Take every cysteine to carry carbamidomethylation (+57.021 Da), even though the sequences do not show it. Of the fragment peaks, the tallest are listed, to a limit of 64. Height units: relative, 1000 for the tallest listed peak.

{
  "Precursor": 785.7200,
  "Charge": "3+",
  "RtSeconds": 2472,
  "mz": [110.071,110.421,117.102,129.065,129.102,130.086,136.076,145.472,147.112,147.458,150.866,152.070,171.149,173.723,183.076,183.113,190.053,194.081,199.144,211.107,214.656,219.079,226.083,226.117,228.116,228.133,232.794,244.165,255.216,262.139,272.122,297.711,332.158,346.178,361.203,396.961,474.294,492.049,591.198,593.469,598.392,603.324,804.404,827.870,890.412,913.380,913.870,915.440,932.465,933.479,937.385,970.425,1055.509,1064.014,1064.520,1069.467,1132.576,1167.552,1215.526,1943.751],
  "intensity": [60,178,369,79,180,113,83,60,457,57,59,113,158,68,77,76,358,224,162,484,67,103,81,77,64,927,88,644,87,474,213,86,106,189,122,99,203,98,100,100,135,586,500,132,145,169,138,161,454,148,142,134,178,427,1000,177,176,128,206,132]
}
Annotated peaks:
y1 +K: 147.112
y2 +D: 262.139
y3 +V: 361.203
y4 +L: 474.294
y5 +E: 603.324
y7 +SN: 804.404
y8 +Q: 932.465
y10 +SL: 1132.576
y20²⁺: 1064.014
b2 +VQ: 228.133
y1-H2O: 129.102
y1-NH3: 130.086
y8-NH3: 915.440
y20-NH3²⁺: 1055.509
b2-NH3: 211.107
Imm-H: 110.071
y20²⁺ M+1: 1064.520
Call: VQAQENAHGLSSSLQSNELVDK via the M+1 peak
Certainty: likely, 80%
Competing matches: VQAQEN[Deamidated]AHGLSSSLQSNELVDK - unlikely, 5%
Taxon: Homo sapiens
Precursor neutral mass: 2354.138 Da (M+1 peak)

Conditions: This one is from Homo sapiens. The digest was prepared with trypsin. How were the ions fragmented? By HCD.